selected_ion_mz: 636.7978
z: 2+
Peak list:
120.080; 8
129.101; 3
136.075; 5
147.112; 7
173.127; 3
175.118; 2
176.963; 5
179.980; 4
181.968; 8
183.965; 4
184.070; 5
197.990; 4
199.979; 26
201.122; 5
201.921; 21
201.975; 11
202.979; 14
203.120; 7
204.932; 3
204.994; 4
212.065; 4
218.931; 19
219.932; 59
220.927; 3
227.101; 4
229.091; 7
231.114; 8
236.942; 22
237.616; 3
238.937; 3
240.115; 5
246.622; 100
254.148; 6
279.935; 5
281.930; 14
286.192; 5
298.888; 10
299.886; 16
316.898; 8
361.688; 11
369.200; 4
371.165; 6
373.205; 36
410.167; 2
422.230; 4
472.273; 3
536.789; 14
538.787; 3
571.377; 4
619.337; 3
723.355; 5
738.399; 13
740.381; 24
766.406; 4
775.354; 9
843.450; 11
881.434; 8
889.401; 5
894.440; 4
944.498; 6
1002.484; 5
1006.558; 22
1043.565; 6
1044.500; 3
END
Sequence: NNYDFFVPEK (probable, 90%)
Theoretical neutral mass: 1271.5823 Da | Precursor error: -0.9 ppm | Bond coverage: 7 of 9 | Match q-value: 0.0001 | Precursor neutral mass: 1271.581 Da
Matched peaks: 147.11: y1 | 373.21: y3 | 472.27: y4 | 619.34: y5 | 766.41: y6 | 881.43: y7 | 1044.50: y8 | 229.09: b2 | 129.10: y1-H2O | 212.07: b2-NH3 | 120.08: Imm-F | 136.08: Imm-Y

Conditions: Species: Arabidopsis thaliana. Sample details: strain: Col-0; extract: anti-YFP co-immunoprecipitate. Enzymatic digestion was performed using trypsin. The mass spectrometer was Q Exactive. Fragment peaks have been charge-reduced to 1+ wherever their charge could be determined.